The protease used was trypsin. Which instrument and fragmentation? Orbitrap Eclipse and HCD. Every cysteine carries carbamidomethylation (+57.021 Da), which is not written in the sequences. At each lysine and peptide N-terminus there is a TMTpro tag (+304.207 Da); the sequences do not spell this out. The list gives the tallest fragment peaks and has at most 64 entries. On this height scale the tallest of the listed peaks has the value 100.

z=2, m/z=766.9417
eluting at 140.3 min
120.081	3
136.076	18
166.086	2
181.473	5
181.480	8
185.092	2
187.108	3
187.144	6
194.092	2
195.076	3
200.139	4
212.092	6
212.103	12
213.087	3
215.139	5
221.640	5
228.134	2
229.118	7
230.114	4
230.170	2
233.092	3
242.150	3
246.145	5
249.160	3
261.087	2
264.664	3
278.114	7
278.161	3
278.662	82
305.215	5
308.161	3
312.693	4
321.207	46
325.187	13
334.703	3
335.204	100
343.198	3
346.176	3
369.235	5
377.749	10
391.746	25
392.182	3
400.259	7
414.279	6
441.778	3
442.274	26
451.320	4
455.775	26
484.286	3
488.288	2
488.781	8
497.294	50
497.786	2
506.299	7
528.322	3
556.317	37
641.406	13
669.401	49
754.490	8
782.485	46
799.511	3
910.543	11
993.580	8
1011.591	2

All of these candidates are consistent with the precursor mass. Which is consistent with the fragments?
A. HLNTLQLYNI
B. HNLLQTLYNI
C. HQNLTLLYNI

B

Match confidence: 0.99
Peak identities:
246.145: y2
442.274: b1
556.317: b2
669.401: b3
782.485: b4
910.543: b5
455.775: b5(2+)
1011.591: b6
506.299: b6(2+)
228.134: y2-H2O
229.118: y2-NH3
392.182: y3-NH3
993.580: b6-H2O
497.294: b6-H2O(2+)
497.786: b6-NH3(2+)
414.279: a1
528.322: a2
641.406: a3
754.490: a4
187.144: int(TL-CO)
212.103: int(QT-H2O)
215.139: int(TL)
230.114: int(QT)
242.150: int(LQ)
278.114: int(YN)
325.187: int(LQT-H2O)
343.198: int(LQT)
136.076: immonium Y
305.215: tag ion